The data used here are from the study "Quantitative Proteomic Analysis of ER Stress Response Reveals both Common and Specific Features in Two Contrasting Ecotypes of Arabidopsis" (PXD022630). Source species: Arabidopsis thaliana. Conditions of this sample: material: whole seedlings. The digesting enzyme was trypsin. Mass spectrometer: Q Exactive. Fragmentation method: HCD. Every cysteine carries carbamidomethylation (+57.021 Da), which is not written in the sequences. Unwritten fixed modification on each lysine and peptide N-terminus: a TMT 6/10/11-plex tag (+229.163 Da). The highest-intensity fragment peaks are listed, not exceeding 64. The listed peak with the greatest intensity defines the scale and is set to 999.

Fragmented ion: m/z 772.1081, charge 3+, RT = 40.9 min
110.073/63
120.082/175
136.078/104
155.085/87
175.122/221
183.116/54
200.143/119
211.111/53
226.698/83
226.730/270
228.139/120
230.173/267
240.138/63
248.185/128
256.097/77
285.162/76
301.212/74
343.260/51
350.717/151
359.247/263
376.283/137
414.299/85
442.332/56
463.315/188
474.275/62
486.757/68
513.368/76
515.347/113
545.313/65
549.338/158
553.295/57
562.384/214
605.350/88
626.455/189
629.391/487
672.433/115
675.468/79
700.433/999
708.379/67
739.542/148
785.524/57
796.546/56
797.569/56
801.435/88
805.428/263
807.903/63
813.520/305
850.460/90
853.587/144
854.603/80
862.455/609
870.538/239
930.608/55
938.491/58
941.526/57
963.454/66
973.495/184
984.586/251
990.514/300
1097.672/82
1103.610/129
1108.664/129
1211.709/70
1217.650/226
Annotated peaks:
* 136.08 = imm(Y)
* 155.09 = internal GP
* 175.12 = y1+
* 200.14 = internal NL-CO
* 228.14 = internal NL
* 230.17 = whole tag
* 285.16 = internal IGN
* 301.21 = b1+
* 359.25 = y3+
* 414.30 = b2+
* 474.28 = y4+
* 486.76 = y9-H2O++
* 515.35 = b3+
* 545.31 = y5+
* 629.39 = b4+
* 672.43 = a5+
* 700.43 = b5+
* 708.38 = y6+
* 785.52 = a6+
* 805.43 = y7+
* 813.52 = b6+
* 862.46 = y8+
* 870.54 = b7+
* 973.50 = y9-NH3+
* 984.59 = b8+
* 990.51 = y9+
* 1097.67 = b9+
* 1103.61 = y10+
* 1211.71 = b10+
* 1217.65 = y11+
Peptide: ALTNAIGNLNLQGPYADALR 0.99
PTMs: only the fixed ones | Formula: C99[13C]4H169N28[15N]O31 | Bonds covered: 18 of 19 | Neutral mass: 2313.302 Da